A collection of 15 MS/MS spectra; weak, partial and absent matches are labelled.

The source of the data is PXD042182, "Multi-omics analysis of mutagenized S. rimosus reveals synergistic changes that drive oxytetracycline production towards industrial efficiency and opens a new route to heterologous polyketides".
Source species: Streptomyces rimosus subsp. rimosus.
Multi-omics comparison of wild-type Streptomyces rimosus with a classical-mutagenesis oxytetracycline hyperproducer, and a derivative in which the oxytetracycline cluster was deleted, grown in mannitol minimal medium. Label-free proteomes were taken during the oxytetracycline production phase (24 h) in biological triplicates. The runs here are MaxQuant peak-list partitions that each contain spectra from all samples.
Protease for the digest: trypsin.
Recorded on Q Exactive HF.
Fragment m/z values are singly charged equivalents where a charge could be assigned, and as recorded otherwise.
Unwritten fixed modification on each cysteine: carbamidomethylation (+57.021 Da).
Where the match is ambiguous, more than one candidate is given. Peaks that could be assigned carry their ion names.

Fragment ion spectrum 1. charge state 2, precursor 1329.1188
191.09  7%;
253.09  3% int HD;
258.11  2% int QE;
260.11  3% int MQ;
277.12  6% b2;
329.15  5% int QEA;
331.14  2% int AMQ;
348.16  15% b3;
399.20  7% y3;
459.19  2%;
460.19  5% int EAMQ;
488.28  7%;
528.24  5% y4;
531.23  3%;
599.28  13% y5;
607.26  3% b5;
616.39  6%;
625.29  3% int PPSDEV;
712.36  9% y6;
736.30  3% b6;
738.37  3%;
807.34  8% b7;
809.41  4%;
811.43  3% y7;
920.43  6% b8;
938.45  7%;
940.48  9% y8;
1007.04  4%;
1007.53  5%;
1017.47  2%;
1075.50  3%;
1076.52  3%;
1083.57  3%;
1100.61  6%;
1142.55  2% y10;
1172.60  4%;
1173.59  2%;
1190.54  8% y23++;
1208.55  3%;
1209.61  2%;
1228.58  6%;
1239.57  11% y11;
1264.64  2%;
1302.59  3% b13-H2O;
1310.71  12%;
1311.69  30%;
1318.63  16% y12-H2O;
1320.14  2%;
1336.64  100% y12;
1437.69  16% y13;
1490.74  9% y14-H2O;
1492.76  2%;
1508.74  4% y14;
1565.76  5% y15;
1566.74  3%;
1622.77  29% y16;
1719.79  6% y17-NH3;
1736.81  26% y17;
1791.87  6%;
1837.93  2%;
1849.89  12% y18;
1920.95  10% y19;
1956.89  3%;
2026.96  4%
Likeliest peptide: FEAMQEALNGGATPPSDEVLAEHDK selected as M+1
Match probability: 99%
Calculated mass: 2655.2123 Da | Matched intensity: 71% | Bond coverage: 19 of 24 | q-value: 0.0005 | Neutral mass: 2656.223 Da (M+1 peak)

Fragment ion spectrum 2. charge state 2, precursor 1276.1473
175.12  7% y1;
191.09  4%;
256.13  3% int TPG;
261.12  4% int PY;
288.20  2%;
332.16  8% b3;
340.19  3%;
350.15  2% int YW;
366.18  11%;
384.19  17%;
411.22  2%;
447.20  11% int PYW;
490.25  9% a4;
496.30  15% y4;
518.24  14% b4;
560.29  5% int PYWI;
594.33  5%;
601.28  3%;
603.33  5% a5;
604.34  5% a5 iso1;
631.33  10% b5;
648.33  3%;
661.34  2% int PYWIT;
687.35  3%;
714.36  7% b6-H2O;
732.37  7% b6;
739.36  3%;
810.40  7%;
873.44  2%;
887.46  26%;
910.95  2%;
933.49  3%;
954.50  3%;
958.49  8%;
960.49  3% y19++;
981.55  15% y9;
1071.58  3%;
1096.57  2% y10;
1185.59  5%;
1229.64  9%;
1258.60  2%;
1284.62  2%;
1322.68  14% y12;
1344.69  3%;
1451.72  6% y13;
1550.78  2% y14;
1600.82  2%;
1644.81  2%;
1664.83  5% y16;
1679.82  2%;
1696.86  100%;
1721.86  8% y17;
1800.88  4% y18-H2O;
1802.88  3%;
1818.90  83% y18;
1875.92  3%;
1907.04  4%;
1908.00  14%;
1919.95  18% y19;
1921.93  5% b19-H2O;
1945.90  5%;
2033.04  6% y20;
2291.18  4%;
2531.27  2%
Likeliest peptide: APYWITPGGGVEPEDATVVDALHR selected as M+1
Match probability: 90%
Calculated mass: 2549.2551 Da | Matched intensity: 51% | Bond coverage: 13 of 23 | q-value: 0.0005 | Neutral mass: 2550.280 Da (M+1 peak)

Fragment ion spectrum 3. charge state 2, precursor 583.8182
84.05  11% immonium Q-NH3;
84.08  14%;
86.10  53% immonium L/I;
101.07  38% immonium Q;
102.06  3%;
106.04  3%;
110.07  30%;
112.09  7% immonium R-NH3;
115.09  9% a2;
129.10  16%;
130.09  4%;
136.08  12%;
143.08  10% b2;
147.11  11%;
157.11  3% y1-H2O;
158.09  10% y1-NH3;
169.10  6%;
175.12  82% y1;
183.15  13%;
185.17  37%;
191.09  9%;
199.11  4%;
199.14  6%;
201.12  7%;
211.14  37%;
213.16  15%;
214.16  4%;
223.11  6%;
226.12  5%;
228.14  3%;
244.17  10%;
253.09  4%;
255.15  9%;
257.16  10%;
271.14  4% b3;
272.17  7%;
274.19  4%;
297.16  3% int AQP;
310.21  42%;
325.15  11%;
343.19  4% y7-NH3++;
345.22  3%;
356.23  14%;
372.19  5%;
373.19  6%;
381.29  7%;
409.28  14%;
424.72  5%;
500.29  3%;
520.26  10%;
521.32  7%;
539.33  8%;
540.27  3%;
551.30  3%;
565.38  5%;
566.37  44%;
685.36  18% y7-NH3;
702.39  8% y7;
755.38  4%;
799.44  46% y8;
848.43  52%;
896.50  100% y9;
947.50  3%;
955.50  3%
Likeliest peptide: AAQPPGTGLQAR
Match probability: 45%
Neutral mass: 1165.622 Da

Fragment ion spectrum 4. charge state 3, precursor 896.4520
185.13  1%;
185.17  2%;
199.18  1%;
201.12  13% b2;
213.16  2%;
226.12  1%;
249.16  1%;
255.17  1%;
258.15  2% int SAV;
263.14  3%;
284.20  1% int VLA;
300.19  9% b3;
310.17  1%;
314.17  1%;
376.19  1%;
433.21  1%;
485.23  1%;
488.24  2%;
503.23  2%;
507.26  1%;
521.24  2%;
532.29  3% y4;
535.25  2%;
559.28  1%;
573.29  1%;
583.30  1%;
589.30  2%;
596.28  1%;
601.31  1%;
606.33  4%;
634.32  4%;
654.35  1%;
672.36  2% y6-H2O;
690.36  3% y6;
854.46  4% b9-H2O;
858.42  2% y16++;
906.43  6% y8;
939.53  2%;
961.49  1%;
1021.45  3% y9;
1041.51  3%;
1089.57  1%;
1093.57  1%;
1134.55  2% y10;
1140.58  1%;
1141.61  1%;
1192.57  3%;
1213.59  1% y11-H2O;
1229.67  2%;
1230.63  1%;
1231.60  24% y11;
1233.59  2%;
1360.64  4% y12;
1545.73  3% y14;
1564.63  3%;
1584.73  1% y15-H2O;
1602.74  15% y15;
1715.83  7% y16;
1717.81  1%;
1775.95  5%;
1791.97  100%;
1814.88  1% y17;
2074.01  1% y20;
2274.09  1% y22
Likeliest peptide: SLVLAETSAVLGGQEPLDSEGTHTFK selected as M+1
Match probability: 99%
Calculated mass: 2685.3497 Da | Matched intensity: 39% | Bond coverage: 15 of 25 | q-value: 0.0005 | Neutral mass: 2686.334 Da (M+1 peak)

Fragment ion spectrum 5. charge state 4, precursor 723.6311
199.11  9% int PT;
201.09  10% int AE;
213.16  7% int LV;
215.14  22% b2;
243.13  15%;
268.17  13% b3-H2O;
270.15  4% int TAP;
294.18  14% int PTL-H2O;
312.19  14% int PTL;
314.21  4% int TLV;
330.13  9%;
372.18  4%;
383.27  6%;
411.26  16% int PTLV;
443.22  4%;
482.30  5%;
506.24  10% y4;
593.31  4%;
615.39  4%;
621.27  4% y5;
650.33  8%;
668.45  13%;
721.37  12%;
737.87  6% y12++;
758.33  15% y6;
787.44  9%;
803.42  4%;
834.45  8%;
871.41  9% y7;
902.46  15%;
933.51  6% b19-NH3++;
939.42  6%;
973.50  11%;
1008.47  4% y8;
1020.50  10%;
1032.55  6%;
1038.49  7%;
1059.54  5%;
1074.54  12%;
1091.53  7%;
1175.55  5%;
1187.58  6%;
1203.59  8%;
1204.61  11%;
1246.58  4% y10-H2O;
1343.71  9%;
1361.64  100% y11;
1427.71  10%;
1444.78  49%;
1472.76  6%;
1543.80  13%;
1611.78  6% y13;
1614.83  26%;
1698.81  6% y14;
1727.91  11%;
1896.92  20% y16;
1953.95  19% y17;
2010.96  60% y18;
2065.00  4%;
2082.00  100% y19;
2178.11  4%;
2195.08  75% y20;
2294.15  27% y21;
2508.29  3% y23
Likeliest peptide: ITAPTLVIAGGPTSHIPQQHLHDMAER selected as M+1
Match probability: 99%
Calculated mass: 2889.4919 Da | Matched intensity: 63% | Bond coverage: 17 of 26 | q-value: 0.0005 | Neutral mass: 2890.495 Da (M+1 peak)

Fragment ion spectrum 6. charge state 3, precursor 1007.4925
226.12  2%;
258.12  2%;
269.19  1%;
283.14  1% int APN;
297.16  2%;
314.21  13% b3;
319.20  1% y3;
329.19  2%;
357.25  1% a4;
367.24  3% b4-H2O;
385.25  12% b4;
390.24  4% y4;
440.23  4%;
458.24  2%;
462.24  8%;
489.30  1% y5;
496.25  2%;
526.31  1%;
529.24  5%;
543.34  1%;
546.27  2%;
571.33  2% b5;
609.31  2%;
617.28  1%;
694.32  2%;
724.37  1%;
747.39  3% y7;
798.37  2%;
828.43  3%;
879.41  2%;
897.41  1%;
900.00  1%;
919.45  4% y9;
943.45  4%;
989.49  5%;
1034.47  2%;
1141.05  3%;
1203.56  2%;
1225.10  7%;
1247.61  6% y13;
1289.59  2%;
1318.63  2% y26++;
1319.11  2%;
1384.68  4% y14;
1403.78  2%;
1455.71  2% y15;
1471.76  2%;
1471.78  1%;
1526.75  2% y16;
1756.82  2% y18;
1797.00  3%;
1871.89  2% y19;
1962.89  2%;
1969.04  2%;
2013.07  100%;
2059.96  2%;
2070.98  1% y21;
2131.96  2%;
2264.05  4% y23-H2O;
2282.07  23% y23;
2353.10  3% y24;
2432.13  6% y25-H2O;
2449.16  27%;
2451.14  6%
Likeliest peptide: SIIAWPAPNAQN(deam)TEAAHGSALGDEEVAATK
Match probability: 50%
Next best: SIIAWPAPNAQNTEAAHGSALGDEEVAATK selected as M+1, 25%; SIIAWPAPN(deam)AQNTEAAHGSALGDEEVAATK, 15%; SIIAWPAPNAQ(deam)NTEAAHGSALGDEEVAATK, 5%
Neutral mass: 3019.456 Da

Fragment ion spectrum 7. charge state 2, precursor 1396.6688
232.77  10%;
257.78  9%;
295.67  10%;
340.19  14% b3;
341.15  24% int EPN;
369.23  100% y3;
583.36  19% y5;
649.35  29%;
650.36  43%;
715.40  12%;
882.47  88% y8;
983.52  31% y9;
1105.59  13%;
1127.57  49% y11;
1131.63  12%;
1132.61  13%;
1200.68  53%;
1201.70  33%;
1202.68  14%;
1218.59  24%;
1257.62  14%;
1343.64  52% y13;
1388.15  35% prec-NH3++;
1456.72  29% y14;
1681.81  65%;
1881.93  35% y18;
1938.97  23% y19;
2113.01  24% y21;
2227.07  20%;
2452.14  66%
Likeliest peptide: PIEPNESSGPAEQLSEGSTPSDTLPPR
Match probability: 90%
Calculated mass: 2791.3148 Da | Matched intensity: 54% | Bond coverage: 11 of 26 | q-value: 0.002 | Neutral mass: 2791.323 Da

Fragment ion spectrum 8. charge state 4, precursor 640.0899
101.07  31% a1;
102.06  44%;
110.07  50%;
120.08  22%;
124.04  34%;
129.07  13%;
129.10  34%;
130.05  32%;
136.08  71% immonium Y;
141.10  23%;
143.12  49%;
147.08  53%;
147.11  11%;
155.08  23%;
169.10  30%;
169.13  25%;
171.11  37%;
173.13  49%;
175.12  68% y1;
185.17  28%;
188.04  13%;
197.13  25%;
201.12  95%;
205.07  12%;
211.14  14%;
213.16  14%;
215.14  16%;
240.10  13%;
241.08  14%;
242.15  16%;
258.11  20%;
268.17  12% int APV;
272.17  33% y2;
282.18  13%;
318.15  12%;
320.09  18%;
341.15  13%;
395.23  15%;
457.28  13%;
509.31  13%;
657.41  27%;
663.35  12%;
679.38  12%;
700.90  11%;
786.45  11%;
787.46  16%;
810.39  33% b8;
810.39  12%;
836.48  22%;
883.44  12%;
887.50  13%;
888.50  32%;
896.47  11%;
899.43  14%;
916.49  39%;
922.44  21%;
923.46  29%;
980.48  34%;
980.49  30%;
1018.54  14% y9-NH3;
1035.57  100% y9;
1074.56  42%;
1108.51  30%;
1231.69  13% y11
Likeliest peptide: QRPDGGAQLYAPAPVPPGQDIRPR selected as M+1
Match probability: 55%
Neutral mass: 2556.330 Da (M+1 peak)

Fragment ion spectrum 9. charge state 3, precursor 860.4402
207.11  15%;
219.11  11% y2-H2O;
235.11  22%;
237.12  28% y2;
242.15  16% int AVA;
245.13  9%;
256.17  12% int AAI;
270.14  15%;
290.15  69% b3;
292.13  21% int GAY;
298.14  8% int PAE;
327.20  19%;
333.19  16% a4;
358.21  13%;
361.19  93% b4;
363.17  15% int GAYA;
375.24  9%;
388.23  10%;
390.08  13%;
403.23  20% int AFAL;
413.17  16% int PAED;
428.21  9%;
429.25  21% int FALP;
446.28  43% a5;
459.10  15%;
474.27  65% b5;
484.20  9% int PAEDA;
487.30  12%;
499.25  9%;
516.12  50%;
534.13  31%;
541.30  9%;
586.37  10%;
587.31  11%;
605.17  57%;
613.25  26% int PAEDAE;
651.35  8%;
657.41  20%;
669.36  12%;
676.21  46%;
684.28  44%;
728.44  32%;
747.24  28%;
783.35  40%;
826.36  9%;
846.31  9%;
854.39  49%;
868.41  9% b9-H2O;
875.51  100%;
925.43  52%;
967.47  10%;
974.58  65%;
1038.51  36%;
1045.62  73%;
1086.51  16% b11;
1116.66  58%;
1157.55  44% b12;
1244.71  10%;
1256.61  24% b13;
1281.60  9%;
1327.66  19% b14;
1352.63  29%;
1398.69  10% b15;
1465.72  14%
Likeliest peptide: AAFALPAEDAEAVAAIGEGALLGAYAF
Match probability: 90%
Calculated mass: 2578.2955 Da | Matched intensity: 36% | Bond coverage: 9 of 26 | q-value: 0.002 | Neutral mass: 2578.299 Da

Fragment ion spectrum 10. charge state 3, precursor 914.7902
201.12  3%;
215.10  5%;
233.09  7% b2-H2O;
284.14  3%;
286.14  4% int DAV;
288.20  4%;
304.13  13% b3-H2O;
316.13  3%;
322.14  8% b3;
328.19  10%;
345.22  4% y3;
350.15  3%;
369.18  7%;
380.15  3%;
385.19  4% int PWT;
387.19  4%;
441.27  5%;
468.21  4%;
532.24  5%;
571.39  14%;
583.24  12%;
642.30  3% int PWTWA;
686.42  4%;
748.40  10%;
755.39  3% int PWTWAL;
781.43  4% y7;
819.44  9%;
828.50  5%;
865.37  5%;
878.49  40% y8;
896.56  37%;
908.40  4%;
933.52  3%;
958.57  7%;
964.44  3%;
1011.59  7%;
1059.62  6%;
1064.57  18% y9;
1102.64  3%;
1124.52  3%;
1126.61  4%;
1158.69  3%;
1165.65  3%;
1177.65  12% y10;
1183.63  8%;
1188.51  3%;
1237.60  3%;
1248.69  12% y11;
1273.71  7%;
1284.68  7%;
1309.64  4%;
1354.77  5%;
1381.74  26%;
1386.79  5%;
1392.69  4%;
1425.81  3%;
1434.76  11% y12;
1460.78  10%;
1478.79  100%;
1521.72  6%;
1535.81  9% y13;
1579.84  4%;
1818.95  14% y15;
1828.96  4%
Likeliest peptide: YSALWATEPWTWALWPHLADAVR selected as M+2
Match probability: 90%
Calculated mass: 2739.3598 Da | Matched intensity: 29% | Bond coverage: 10 of 22 | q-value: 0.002 | Neutral mass: 2741.349 Da (M+2 peak)

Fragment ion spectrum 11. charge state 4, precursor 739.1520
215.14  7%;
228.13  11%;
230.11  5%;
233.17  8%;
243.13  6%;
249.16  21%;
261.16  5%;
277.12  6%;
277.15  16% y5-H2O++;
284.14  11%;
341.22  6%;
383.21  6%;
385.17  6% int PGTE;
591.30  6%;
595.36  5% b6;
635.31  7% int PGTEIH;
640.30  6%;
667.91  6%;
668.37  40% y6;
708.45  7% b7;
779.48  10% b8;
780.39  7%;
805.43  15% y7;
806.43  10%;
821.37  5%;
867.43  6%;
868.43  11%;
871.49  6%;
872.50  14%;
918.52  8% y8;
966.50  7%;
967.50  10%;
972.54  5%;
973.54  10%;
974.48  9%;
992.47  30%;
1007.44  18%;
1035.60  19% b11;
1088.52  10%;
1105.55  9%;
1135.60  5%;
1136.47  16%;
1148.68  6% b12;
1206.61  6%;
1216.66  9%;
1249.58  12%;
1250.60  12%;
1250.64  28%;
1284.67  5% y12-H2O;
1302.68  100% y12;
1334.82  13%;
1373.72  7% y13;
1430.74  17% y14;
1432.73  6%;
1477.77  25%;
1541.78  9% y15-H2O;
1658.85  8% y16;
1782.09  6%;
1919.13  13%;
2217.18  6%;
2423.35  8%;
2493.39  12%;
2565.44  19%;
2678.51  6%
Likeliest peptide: NKPLAAIAQAGLFVEGAPGTEIHPEVAPR
Match probability: 90%
Calculated mass: 2952.5821 Da | Matched intensity: 37% | Bond coverage: 12 of 28 | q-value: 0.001 | Neutral mass: 2952.579 Da

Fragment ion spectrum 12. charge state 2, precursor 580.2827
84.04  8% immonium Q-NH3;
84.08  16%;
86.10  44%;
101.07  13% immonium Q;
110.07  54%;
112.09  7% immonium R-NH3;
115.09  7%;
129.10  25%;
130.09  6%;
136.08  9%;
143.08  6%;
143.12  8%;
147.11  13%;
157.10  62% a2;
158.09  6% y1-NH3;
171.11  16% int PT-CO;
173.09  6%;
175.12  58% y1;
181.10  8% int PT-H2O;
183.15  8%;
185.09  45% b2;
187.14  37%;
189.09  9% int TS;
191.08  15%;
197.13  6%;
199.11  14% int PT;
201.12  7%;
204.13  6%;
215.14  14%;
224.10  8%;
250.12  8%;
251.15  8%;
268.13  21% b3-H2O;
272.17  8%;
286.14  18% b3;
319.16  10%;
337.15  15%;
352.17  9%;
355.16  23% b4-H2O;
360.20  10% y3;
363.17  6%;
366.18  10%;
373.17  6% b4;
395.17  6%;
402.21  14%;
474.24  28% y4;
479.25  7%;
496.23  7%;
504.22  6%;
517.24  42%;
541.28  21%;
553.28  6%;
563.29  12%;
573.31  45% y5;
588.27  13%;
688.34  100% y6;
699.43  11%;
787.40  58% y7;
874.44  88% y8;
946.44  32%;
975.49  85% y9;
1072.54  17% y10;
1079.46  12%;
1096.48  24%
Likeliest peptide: SPTSVDVNGQR
Match probability: 90%
Calculated mass: 1158.5629 Da | Matched intensity: 56% | Bond coverage: 9 of 10 | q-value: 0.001 | Neutral mass: 1158.551 Da

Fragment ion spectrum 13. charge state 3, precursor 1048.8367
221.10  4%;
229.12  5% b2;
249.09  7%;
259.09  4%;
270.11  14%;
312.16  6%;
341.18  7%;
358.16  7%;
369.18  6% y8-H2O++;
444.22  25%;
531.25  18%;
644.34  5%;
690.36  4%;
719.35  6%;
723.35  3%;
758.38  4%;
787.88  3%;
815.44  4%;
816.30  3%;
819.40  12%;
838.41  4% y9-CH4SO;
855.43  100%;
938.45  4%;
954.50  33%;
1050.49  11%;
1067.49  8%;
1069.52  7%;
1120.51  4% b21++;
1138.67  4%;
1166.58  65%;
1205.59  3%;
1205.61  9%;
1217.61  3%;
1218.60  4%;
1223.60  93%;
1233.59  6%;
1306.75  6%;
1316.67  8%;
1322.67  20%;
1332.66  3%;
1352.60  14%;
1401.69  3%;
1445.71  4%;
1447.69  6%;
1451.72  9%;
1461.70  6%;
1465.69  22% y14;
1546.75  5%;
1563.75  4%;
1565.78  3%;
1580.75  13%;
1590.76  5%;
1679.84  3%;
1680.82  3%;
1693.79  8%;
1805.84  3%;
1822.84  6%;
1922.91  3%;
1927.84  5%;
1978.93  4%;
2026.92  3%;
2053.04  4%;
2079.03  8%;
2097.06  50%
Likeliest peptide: DLLDGGADKVTLFEDSTEIYGM(ox)SLHAEAAG selected as M+3
Match probability: 30%
Next best: RIPFPGNANGCHDNLVASTEVMFARTGGR, 15%
The fragments do not clearly separate these candidates.
Neutral mass: 3143.488 Da (M+3 peak)

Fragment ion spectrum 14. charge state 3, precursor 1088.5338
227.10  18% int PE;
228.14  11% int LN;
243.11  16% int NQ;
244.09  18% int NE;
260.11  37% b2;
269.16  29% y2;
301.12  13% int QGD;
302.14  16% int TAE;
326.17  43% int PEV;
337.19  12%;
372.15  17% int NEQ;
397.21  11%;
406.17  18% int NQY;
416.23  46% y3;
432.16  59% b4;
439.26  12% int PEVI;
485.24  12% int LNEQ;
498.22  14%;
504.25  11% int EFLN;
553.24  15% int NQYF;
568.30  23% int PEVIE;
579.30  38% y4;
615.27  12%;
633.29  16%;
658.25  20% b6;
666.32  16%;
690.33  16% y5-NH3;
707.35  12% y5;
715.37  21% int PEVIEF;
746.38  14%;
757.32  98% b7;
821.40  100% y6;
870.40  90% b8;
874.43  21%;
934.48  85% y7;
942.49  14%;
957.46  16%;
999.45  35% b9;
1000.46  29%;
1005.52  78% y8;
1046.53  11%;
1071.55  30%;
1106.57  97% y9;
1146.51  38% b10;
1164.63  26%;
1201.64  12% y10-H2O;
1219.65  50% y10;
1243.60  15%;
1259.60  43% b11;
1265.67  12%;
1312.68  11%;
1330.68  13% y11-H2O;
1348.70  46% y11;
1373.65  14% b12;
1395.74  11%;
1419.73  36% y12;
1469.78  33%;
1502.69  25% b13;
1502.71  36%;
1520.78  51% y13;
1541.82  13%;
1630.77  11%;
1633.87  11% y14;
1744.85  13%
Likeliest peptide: MQGDPEVIEFLNEQLTAELTAINQYFLH
Match probability: 99%
Calculated mass: 3262.5856 Da | Matched intensity: 78% | Bond coverage: 23 of 27 | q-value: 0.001 | Neutral mass: 3262.580 Da

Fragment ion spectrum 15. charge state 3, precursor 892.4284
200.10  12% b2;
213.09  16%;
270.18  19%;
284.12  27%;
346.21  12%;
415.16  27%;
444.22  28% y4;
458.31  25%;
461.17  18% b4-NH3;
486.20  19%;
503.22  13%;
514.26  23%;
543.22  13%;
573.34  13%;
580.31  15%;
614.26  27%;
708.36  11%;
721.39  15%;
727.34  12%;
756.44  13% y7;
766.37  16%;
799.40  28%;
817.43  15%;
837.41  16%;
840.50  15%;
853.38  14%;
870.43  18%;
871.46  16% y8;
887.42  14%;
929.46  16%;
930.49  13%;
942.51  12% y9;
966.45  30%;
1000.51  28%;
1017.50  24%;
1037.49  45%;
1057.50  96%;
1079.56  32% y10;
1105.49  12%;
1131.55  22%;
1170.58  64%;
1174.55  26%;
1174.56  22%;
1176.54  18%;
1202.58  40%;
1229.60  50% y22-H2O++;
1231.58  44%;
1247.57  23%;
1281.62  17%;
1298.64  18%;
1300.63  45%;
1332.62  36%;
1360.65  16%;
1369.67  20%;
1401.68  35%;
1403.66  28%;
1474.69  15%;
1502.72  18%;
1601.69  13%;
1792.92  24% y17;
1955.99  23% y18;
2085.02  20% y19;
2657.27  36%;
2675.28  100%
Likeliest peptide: QAYDLEYGTAEIEIHADALKPGDR
Match probability: 90%
Calculated mass: 2674.2875 Da | Matched intensity: 16% | Bond coverage: 9 of 23 | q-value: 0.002 | Neutral mass: 2674.263 Da